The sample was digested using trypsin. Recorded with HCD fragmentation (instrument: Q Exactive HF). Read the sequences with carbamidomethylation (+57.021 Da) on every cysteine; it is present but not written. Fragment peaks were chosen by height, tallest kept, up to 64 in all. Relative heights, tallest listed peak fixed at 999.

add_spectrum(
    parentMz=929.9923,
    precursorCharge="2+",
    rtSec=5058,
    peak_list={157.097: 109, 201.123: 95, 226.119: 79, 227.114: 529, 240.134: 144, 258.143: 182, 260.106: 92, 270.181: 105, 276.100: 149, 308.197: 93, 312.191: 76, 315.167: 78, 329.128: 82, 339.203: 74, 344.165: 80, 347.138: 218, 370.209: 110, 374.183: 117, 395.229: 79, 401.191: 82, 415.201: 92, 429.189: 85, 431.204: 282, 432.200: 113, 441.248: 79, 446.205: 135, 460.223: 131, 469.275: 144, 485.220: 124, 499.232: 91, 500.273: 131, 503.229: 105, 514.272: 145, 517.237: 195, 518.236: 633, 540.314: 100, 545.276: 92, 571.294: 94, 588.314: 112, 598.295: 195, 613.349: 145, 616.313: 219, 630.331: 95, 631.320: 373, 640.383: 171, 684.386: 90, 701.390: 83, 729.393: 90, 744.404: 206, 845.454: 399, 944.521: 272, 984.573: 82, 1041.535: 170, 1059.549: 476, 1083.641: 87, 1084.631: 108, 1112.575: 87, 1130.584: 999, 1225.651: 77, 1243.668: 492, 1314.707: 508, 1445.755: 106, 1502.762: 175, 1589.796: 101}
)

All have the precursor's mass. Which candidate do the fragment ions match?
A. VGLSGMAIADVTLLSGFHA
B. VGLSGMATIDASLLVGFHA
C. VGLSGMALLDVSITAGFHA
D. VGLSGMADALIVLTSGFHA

Option: A; peptide: VGLSGMAIADVTLLSGFHA. For the b and y ions, the match counts are 20 for A, 12 for B, 14 for C and 14 for D.

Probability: 0.99
Peak annotations: 157.10 b2, 201.12 internal LS, 227.11 y2, 240.13 internal GLS-H2O, 258.14 internal GLS, 260.11 internal GMA, 270.18 b3, 276.10 internal SGM, 315.17 internal GLSG, 339.20 b4-H2O, 347.14 internal SGMA, 374.18 y3, 429.19 internal SGFH, 431.20 y4, 518.24 y5, 545.28 b6, 588.31 a7, 616.31 b7, 631.32 y6, 729.39 b8, 744.40 y7, 845.45 y8, 944.52 y9, 1041.54 y10-H2O, 1059.55 y10, 1112.58 y11-H2O, 1130.58 y11, 1225.65 y12-H2O, 1243.67 y12, 1314.71 y13, 1445.76 y14, 1502.76 y15, 1589.80 y16